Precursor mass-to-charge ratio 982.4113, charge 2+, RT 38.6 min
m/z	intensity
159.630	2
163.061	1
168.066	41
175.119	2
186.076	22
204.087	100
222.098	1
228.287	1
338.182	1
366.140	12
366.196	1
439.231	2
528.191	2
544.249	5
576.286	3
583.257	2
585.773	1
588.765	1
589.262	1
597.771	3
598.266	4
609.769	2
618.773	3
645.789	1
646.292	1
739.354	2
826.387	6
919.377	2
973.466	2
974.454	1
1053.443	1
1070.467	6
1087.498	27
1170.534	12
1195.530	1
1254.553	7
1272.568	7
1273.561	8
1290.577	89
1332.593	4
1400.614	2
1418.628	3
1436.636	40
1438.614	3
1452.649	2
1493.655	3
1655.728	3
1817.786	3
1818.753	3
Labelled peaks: 168.066 HexNAc-2H2O oxonium, 175.119 y1, 186.076 HexNAc-H2O oxonium, 204.087 HexNAc oxonium, 338.182 y2, 366.140 HexHexNAc oxonium, 439.231 y3, 528.191 Hex2HexNAc oxonium, 544.249 Y0^2, 576.286 y4, 645.789 Y1^2, 646.292 Y1^2+i, 739.354 y5, 826.387 y6, 1087.498 Y0, 1290.577 Y1, 1436.636 Y1+Fuc, 1493.655 Y2
Peptide matches:
1) N(HexNAc2Hex2Fuc1)FSYHTYR | 0.90
Mods: an N-glycan of composition HexNAc2Hex2Fuc1 on N1
Intensity explained: 79%
Order taken from the database: N1-F2

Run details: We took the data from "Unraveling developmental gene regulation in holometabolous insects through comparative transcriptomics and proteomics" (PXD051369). Biological source: Bombyx mori. Experimental condition: material: whole animal; time: egg, freshly laid (white); stage: egg. The digestion used trypsin. Note that the data were acquired on Orbitrap Exploris 480 with HCD fragmentation.